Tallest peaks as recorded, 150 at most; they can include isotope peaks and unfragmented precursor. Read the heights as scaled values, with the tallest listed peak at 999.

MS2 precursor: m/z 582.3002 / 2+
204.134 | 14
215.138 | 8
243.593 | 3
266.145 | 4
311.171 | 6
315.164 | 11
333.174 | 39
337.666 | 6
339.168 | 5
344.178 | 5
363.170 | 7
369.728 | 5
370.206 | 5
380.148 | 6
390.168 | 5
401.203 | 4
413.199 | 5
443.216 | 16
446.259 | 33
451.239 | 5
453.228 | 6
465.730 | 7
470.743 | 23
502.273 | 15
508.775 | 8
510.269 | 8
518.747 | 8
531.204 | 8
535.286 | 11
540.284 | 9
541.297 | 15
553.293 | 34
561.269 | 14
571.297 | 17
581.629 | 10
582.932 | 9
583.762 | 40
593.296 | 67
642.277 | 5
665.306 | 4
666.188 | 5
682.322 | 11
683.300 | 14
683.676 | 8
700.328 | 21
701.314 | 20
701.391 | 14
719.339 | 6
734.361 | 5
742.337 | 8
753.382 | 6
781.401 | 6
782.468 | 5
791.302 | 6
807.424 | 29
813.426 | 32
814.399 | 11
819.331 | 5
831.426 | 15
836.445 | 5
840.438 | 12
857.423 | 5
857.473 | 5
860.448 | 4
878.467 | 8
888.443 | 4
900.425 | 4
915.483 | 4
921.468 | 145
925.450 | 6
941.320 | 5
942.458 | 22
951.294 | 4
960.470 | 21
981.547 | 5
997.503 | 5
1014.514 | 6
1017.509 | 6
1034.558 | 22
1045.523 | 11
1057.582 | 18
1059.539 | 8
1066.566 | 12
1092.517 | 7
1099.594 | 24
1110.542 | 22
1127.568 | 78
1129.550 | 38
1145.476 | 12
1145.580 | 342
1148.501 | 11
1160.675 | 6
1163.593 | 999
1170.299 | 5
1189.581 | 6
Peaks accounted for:
204.13,y2
333.17,y3
446.26,y4
593.30,y5
807.42,y6
921.47,y7
1034.56,y8
831.43,b6
960.47,b7
315.16,y3-H2O
857.47,y7-CH4SO
508.78,y8-H2O^2
339.17,b3-H2O
553.29,b4-H2O
700.33,b5-H2O
701.31,b5-NH3
814.40,b6-NH3
942.46,b7-H2O
215.14,a2
1163.59,p
390.17,int. M[+15.9949]LE
Assignment: ELNK[+86.0368]M[+15.9949]LEGK (0.90)
PTMs: hydroxyisobutyrylation on K4 and oxidation on M5 | Precursor error: -3.9 ppm | Cleavages seen: 7 of 8 | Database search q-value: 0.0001 | From protein: Dihydrolipoyllysine-residue acetyltransferase component of pyruvate dehydrogenase complex, mitochondrial (Dlat, Q8BMF4) | Observed mass: 1162.586 Da | Stretches of unproven order: G8-K9

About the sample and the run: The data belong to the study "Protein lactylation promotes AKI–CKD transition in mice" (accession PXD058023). This one is from Mus musculus. The study asks whether protein lactylation drives the transition from acute kidney injury to chronic kidney disease in mice. Severe and moderate ischemic AKI models (35 or 25 min bilateral renal ischemia) were compared, and the lactylome of kidney tissue was profiled over time after injury. Digestion was done with trypsin. The mass spectrometer used for acquisition was timsTOF Pro. Where isotope peaks gave a fragment's charge, it was converted to its singly charged m/z.